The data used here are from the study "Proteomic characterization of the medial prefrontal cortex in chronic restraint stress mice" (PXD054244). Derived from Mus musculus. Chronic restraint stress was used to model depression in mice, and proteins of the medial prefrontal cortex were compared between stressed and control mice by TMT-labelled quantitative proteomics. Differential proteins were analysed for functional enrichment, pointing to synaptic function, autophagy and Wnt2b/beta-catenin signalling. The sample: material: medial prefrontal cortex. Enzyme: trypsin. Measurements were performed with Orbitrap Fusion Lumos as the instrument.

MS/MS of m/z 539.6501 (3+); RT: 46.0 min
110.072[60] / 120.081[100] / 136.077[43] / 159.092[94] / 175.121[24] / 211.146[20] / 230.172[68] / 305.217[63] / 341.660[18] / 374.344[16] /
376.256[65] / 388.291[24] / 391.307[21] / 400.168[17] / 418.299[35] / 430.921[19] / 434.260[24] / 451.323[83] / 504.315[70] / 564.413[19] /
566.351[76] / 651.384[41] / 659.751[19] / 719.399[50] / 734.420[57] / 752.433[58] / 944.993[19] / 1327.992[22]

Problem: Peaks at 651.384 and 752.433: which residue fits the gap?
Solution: The match is threonine (T): gap 101.049, residue mass 101.048.

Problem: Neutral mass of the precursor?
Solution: That works out to 1615.928 Da: (m/z − 1.00728) × 3.

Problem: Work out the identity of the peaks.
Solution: 451.32 y1 +K(tmtpro), 566.35 y2 +D, 376.26 b1 +(tmtpro)-A, 504.32 b2 +Q, 651.38 b3 +F, 752.43 b4 +T, 734.42 b4-18, 120.08 immonium F, 159.09 immonium W, 305.22 tag ion

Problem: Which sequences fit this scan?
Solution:
1) (tmtpro)-AQFTIWDK(tmtpro) 0.98

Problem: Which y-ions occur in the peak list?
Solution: y1 and y2.